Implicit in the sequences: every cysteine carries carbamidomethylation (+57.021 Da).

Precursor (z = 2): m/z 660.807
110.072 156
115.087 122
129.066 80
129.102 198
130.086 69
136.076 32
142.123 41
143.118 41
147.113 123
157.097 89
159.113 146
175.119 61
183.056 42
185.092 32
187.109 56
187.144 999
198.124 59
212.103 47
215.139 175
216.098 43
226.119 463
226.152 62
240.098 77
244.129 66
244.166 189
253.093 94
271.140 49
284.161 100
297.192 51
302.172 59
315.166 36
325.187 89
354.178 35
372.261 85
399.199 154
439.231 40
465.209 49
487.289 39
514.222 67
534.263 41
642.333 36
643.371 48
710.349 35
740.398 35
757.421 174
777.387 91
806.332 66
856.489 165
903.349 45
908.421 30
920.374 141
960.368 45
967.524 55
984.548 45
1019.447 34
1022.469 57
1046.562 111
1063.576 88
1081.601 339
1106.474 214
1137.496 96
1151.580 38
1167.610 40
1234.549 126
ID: TISVNYEDHDK
Confidence: very high
Modified residues: none | Chemical formula: C56H85N15O22 | Calculated monoisotopic mass: 1319.5994 Da | Share of listed intensity explained: 41% | Cleavages seen: 7 of 10 | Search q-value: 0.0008 | Source protein: Uncharacterized protein LOC118270553 (LOC118270553, A0A9R0EL73) | Position in protein: 3-13 | Precursor neutral mass: 1319.599 Da
Annotation:
ion	m/z
Imm-H	110.072
y1-H2O	129.102
y1-NH3	130.086
Imm-Y	136.076
y1	147.113
a2	187.144
b2	215.139
y2-H2O	244.129
b3-H2O	284.161
b3	302.172
y3	399.199
y4	514.222
y6	806.332
y7-NH3	903.349
y7	920.374
y8	1019.447
y9	1106.474

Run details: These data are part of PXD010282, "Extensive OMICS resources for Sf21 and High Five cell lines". Species listed for the study: Spodoptera frugiperda and Trichoplusia ni. Experimental condition: strain: Sf21; material: cells; extract: tryptic peptides, high pH reversed-phase prefractionated; method: MaxQuant Andromeda peak list, HCD FTMS. Digest: trypsin. Fragment peaks have been charge-reduced to 1+ wherever their charge could be determined.